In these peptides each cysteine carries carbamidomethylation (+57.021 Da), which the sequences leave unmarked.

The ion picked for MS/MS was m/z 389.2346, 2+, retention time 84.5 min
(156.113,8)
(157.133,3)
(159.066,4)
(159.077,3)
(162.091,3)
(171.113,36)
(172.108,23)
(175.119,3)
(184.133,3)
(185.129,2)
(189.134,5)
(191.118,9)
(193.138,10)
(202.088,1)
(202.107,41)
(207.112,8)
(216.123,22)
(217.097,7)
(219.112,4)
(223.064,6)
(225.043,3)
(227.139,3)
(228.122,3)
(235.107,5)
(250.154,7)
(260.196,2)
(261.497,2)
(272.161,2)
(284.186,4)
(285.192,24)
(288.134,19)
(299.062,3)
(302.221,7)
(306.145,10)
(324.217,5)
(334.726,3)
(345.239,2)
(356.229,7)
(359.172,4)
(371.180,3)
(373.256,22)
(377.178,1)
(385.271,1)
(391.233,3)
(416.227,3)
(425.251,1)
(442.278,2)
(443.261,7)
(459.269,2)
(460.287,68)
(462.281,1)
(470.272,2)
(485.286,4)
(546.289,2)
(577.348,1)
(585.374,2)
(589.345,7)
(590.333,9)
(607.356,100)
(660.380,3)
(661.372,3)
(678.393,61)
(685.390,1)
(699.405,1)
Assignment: VAFSALR[Methyl], probability 90%
Mods: methylation on R7 | Matched intensity: 72% | Order not shown by the fragments: none
What each peak is: 189.134: y1, 302.221: y2, 373.256: y3, 460.287: y4, 607.356: y5, 678.393: y6, 171.113: b2, 172.108: y1-17, 285.192: y2-17, 356.229: y3-17, 442.278: y4-18, 443.261: y4-17, 590.333: y5-17, 660.380: y6-18, 661.372: y6-17, 157.133: int AL-28, 159.077: int SA, 185.129: int AL, 191.118: int AF-28, 207.112: int FS-28, 217.097: int FS-18, 219.112: int AF, 235.107: int FS, 272.161: int SAL, 288.134: int AFS-18, 306.145: int AFS, 377.178: int AFSA

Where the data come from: The sample was sourced from Mus musculus. Digestion protease: trypsin. The peptide ions were fragmented by HCD; the mass spectrometer was Q Exactive.